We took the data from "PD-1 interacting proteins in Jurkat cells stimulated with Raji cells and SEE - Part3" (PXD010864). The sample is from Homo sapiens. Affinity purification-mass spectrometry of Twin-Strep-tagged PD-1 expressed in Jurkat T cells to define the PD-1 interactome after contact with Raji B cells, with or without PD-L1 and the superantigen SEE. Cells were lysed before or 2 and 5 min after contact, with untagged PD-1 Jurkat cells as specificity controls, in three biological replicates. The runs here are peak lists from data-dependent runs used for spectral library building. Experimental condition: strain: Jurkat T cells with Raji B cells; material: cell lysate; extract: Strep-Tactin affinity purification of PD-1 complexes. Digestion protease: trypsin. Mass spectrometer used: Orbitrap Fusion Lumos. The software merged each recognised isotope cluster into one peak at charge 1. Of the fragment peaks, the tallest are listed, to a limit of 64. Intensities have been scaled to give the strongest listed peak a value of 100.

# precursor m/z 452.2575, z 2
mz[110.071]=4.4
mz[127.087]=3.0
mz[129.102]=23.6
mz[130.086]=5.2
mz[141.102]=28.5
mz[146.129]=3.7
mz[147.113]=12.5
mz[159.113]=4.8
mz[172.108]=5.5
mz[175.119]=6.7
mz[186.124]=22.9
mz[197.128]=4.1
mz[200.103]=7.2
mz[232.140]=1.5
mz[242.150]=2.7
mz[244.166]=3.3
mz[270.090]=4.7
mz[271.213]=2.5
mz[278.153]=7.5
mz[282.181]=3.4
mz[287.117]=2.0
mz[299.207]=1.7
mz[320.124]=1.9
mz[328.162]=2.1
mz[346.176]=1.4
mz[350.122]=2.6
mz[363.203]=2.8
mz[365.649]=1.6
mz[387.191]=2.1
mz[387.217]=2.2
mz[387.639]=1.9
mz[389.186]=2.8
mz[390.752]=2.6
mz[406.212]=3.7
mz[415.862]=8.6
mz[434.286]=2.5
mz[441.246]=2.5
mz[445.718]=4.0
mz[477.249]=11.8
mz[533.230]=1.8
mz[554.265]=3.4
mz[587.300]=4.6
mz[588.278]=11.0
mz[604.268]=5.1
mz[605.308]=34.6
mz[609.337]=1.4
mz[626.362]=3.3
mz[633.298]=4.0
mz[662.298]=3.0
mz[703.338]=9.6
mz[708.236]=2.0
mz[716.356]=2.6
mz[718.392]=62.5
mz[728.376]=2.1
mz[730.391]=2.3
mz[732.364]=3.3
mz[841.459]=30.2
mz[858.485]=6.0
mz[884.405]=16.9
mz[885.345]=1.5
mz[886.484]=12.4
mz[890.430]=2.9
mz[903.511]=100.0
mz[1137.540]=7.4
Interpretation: [Carbamidomethyl]-KLQAQMK
Assignment confidence: tentative, 55%
Other contenders: K[Carbamidomethyl]LQAQMK [speculative, 35%]
Measured neutral mass: 902.500 Da
Assigned peaks for the leading candidate:
* 903.511 = p
* 718.392 = y(6)
* 605.308 = y(5)
* 129.102 = y(1)-H2O
* 186.124 = b(1)
* 147.113 = y(1)
* 477.249 = y(4)
* 588.278 = y(5)-NH3
* 278.153 = y(2)
* 130.086 = y(1)-NH3
* 406.212 = y(3)
* 282.181 = b(2)-NH3
* 626.362 = b(5)
* 389.186 = y(3)-NH3
* 441.246 = internal LQAQ
* 271.213 = a(2)
* 328.162 = internal QAQ
* 299.207 = b(2)
* 609.337 = b(5)-NH3